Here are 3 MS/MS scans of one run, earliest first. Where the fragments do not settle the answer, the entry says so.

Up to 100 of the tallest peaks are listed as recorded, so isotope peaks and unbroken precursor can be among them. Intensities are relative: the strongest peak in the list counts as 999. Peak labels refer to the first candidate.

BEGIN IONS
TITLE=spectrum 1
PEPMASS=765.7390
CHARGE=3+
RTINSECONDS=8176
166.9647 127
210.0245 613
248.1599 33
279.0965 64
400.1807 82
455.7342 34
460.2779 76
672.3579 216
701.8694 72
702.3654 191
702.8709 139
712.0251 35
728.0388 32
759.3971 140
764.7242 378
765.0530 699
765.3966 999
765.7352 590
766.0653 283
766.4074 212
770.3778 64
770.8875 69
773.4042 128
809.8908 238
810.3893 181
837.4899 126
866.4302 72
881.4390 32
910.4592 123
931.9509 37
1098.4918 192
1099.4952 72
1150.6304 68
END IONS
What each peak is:
| m/z | ion |
|---|---|
| 460.2779 | y4 |
| 672.3579 | y6 +PD |
| 773.4042 | y7 +T |
| 910.4592 | y8 +H |
| 455.7342 | y8++ |
| 400.1807 | b5 |
| 837.4899 | b9 |
| 1150.6304 | b12 +VVD |
| 770.3778 | y14-NH3++ |
| 759.3971 | precursor-H2O+++ |
Possible peptides:
  LGGGDKPLVVVDYAHTPDALEK with an M+1 precursor | high, 90%
Molecular formula: C103H164N26O33; Monoisotopic mass: 2293.1954 Da; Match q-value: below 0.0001; Neutral mass: 2294.195 Da (M+1 peak)

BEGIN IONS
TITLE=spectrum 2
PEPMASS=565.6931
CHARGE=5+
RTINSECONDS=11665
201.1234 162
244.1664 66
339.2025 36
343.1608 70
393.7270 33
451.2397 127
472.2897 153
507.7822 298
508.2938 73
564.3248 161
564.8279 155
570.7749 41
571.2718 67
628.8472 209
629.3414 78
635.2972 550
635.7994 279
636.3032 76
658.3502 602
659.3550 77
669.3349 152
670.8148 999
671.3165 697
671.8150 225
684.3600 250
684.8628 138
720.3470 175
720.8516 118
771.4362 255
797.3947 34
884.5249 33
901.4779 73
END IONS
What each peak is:
| m/z | ion |
|---|---|
| 244.1664 | y2 +PK |
| 393.7270 | y7++ |
| 901.4779 | y8 +D |
| 451.2397 | y8++ |
| 507.7822 | y9++ +L |
| 628.8472 | y11++ +EL |
| 570.7749 | b10++ |
| 635.2972 | b11++ +E |
| 670.8148 | b12++ +A |
| 720.3470 | b13++ +V |
| 684.3600 | y12-NH3++ |
| 201.1234 | LS internal |
| 571.2718 | b10++ isotope |
| 635.7994 | b11++ isotope |
| 636.3032 | b11++ 2nd isotope |
| 671.3165 | b12++ isotope |
| 671.8150 | b12++ 2nd isotope |
| 684.8628 | y12-NH3++ isotope |
| 720.8516 | b13++ isotope |
Possible peptides:
  AESEHYRPVAEAVQELLDEGRLSPK with an M+1 precursor | high, 90%
Molecular formula: C122H195N35O42; Monoisotopic mass: 2822.4199 Da; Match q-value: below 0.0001; Neutral mass: 2823.429 Da (M+1 peak)

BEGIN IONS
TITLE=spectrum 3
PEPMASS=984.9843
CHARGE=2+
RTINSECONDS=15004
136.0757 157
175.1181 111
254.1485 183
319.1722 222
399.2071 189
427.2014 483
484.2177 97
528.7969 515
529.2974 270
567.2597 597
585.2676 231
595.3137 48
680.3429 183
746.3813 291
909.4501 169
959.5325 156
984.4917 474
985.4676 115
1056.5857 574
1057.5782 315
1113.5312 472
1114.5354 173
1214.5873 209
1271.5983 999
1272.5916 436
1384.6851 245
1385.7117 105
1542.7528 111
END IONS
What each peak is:
| m/z | ion |
|---|---|
| 175.1181 | y1 +R |
| 319.1722 | y3 +SG |
| 746.3813 | y7 |
| 909.4501 | y8 +Y |
| 1113.5312 | y10 +GF |
| 1214.5873 | y11 +T |
| 1271.5983 | y12 +G |
| 1384.6851 | y13 +L |
| 1542.7528 | y15 +GT |
| 427.2014 | b4 |
| 484.2177 | b5 +G |
| 585.2676 | b6 +T |
| 567.2597 | b6-H2O |
| 680.3429 | b7-H2O |
| 399.2071 | a4 |
| 136.0757 | immonium Y |
| 1114.5354 | y10 isotope |
| 1272.5916 | y12 isotope |
Possible peptides:
  C[+39.9949]GLIGTLGTGFYGELQSGR | very low, 35%
Neutral mass: 1967.954 Da

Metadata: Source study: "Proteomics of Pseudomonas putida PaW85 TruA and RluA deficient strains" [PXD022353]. Sample origin: Pseudomonas putida KT2440. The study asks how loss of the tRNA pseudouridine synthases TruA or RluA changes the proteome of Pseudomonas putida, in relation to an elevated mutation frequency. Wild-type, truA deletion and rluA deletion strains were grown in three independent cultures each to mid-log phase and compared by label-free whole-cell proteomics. The proteins were cleaved with trypsin. The spectra were recorded on LTQ Orbitrap XL.